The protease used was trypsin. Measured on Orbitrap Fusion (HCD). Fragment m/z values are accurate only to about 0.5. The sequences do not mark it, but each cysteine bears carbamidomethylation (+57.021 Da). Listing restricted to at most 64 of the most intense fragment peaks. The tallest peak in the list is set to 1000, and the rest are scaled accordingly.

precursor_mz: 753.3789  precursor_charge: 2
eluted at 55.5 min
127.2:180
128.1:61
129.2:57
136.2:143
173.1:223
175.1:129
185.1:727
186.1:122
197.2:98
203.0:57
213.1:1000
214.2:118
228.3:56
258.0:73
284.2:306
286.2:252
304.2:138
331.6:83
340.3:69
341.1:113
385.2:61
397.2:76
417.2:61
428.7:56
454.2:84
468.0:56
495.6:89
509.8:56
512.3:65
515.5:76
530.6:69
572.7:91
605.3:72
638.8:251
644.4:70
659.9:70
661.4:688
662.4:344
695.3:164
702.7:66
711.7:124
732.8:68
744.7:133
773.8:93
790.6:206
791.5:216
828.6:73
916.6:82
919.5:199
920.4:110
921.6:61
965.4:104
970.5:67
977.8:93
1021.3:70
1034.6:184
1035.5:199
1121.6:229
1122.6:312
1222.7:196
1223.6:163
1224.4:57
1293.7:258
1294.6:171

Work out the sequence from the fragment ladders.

Since the precursor at m/z 753.3789 has charge 2+, its neutral mass is 1504.743 Da.

y ladder, starting at 19.018 for water plus a proton, read from the C-terminus:
y1 175.1: +156.1 = R
y2 304.2: +129.1 = E
y3 417.2: +113.0 = L/I
y5 661.4: +244.2 = tentatively D + E, or F + P, or L/I + M, or M(+15.99) + P, order unknown
y6 790.6: +129.2 = E
y7 919.5: +128.9 = E
y8 1034.6: +115.1 = D
y9 1121.6: +87.0 = S
y10 1222.7: +101.1 = T
y11 1293.7: +71.0 = A
End of the y ladder to MH+: 212.1 = tentatively D + P, or L/I + V, order unknown

Starting from a proton (1.007), the b series reads from the N-terminus:
b2 213.1: +212.1 = tentatively D + P, or L/I + V, order unknown
b3 284.2: +71.1 = A
b4 385.2: +101.0 = T

Combined: <gap 212.1>ATSDEE<gap 244.2>LER. These steps give only the mass of each gap. L = Leu or Ile.

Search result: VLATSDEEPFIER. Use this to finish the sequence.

The gap of 212.1 is VL, calculated 212.152.
The gap of 244.2 is PF, calculated 244.121.
Total: 1504.741 Da calculated, 1504.743 Da from the precursor.

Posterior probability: 0.99
Assigned peaks: 175.1: y1; 185.1: a2; 213.1: b2; 284.2: b3; 286.2: y2-H2O; 304.2: y2; 385.2: b4; 417.2: y3; 454.2: b5-H2O; 644.4: y5-NH3; 661.4: y5; 662.4: y5 13C; 744.7: p-H2O(2+); 790.6: y6; 919.5: y7; 920.4: y7 13C; 1034.6: y8; 1121.6: y9; 1222.7: y10; 1223.6: y10 13C; 1293.7: y11; 1294.6: y11 13C